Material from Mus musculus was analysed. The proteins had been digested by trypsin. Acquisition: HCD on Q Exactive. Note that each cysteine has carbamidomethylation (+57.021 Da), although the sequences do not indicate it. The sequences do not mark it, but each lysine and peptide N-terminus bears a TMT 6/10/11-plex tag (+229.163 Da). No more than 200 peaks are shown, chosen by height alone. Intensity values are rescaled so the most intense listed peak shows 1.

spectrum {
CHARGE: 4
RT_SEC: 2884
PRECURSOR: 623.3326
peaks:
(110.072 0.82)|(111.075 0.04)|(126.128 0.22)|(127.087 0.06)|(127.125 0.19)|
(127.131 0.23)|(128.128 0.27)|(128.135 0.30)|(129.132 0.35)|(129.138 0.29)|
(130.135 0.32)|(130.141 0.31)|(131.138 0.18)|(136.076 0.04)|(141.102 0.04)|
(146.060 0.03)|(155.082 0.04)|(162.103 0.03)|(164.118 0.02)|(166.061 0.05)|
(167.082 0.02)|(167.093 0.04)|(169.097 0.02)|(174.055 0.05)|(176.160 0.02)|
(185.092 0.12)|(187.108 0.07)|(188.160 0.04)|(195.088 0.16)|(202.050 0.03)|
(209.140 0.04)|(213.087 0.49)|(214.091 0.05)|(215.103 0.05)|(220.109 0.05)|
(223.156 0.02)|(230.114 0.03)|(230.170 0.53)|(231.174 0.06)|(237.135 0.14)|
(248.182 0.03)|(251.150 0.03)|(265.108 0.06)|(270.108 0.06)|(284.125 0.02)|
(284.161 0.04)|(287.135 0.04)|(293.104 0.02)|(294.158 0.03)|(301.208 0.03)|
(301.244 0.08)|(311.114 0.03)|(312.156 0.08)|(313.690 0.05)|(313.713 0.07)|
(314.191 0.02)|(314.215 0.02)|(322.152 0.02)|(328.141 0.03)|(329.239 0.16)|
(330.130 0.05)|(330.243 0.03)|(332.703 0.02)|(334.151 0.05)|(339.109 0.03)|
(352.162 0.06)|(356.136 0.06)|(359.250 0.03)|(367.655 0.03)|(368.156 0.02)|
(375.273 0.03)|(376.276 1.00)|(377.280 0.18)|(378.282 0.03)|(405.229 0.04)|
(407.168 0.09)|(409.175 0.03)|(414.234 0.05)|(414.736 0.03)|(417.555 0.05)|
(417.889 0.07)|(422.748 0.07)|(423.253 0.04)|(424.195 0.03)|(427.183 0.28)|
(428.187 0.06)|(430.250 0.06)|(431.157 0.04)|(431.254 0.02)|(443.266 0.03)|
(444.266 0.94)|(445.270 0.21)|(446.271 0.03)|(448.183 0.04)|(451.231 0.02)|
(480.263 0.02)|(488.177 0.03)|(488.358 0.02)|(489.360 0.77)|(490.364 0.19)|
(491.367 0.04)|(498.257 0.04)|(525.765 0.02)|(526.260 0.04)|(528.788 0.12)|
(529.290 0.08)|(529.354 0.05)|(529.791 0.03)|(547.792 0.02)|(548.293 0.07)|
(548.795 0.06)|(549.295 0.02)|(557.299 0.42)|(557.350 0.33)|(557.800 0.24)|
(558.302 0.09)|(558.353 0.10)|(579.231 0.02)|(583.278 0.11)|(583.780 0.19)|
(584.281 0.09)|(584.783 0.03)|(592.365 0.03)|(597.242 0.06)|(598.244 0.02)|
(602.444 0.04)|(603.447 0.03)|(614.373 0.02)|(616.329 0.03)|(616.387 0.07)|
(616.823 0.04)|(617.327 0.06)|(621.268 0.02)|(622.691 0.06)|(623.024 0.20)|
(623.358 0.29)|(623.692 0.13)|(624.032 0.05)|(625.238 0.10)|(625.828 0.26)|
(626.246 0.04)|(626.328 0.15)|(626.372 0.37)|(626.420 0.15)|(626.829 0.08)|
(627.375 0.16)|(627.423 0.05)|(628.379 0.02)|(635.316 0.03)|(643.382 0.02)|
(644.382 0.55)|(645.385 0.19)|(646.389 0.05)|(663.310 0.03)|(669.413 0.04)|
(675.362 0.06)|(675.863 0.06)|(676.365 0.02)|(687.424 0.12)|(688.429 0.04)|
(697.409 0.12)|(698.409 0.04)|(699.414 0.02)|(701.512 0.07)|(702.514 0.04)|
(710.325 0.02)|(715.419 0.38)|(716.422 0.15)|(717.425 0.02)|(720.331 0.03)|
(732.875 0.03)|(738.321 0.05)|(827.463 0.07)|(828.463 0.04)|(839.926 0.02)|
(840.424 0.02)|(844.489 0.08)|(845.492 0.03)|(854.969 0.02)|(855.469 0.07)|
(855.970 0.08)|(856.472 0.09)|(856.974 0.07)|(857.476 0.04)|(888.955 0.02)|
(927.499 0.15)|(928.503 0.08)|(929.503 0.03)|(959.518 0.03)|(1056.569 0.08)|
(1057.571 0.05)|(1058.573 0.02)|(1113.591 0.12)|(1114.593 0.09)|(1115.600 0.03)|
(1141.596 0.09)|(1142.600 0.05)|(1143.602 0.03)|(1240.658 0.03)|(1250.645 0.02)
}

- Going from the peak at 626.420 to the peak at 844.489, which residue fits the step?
  The match is tryptophan (W) with dioxidation: gap 218.069, residue mass 218.069.

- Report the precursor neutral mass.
  2489.301 Da, which is the difference m/z − 1.00728 multiplied by 4.

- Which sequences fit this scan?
  VDISAPDVDVHGPDW(+31.99)HLK, 90%

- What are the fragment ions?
  110.072 [Imm-H], 111.075 [Imm-H 13C], 126.128 [reporter], 127.087 [internal-GP-CO], 127.125 [reporter], 127.131 [reporter], 128.128 [reporter], 128.135 [reporter], 129.132 [reporter], 129.138 [reporter], 130.135 [reporter], 130.141 [reporter], 131.138 [reporter], 141.102 [internal-AP-CO], 155.082 [internal-GP], 167.093 [internal-HG-CO], 169.097 [internal-AP], 185.092 [internal-PD-CO], 187.108 [internal-DV-CO], 195.088 [internal-HG], 209.140 [internal-VH-CO], 213.087 [internal-PD], 214.091 [internal-PD 13C], 215.103 [internal-DV], 223.156 [internal-HL-CO], 230.170 [cleaved tag], 231.174 [cleaved tag 13C], 237.135 [internal-VH], 251.150 [internal-HL], 270.108 [internal-GPD], 284.125 [internal-APD], 294.158 [internal-VHG], 301.244 [a1], 312.156 [internal-PDV], 313.713 [y3²⁺], 314.215 [y3²⁺ 13C], 328.141 [internal-W(+31.99)H-CO], 329.239 [b1], 330.130 [internal-DVD], 330.243 [b1 13C], 352.162 [internal-DVH], 356.136 [internal-W(+31.99)H], 359.250 [y1-NH3], 376.276 [y1], 377.280 [y1 13C], 378.282 [y1 13C2], 407.168 [internal-HGPD], 414.234 [y4-NH3²⁺], 414.736 [y4-NH3²⁺ 13C], 417.555 [y8³⁺], 417.889 [y8³⁺ 13C], 422.748 [y4²⁺], 423.253 [y4²⁺ 13C], 427.183 [internal-PDVD], 428.187 [internal-PDVD 13C], 431.157 [internal-PDW(+31.99)], 444.266 [b2], 445.270 [b2 13C], 446.271 [b2 13C2], 451.231 [internal-VDVH], 480.263 [y5²⁺], 488.177 [internal-GPDW(+31.99)], 489.360 [y2], 490.364 [y2 13C], 491.367 [y2 13C2], 528.788 [y6²⁺], 529.290 [y6²⁺ 13C], 529.354 [a3], 529.791 [y6²⁺ 13C2], 548.293 [y7-H2O²⁺], 548.795 [y7-H2O²⁺ 13C], 549.295 [y7-H2O²⁺ 13C2], 557.299 [y7²⁺], 557.350 [b3], 557.800 [y7²⁺ 13C], 558.302 [y7²⁺ 13C2], 558.353 [b3 13C], 616.387 [a4], 616.823 [y8-H2O²⁺], 617.327 [y8-H2O²⁺ 13C], 625.828 [y8²⁺], 626.328 [y8²⁺ 13C], 626.372 [b4-H2O], 626.420 [y3], 626.829 [y8²⁺ 13C2], 627.375 [b4-H2O 13C], 627.423 [y3 13C], 628.379 [b4-H2O 13C2], 644.382 [b4], 645.385 [b4 13C], 646.389 [b4 13C2], 663.310 [internal-PDVDVH], 675.362 [y9²⁺], 675.863 [y9²⁺ 13C], 676.365 [y9²⁺ 13C2], 687.424 [a5], 688.429 [a5 13C], 697.409 [b5-H2O], 698.409 [b5-H2O 13C], 699.414 [b5-H2O 13C2], 715.419 [b5], 716.422 [b5 13C], 717.425 [b5 13C2], 732.875 [y10²⁺], 827.463 [y4-NH3], 828.463 [y4-NH3 13C], 839.926 [y12²⁺], 840.424 [y12²⁺ 13C], 844.489 [y4], 845.492 [y4 13C], 927.499 [b7], 928.503 [b7 13C], 929.503 [b7 13C2], 959.518 [y5], 1056.569 [y6], 1057.571 [y6 13C], 1058.573 [y6 13C2], 1113.591 [y7], 1114.593 [y7 13C], 1115.600 [y7 13C2], 1141.596 [b9], 1142.600 [b9 13C], 1143.602 [b9 13C2], 1240.658 [b10], 1250.645 [y8]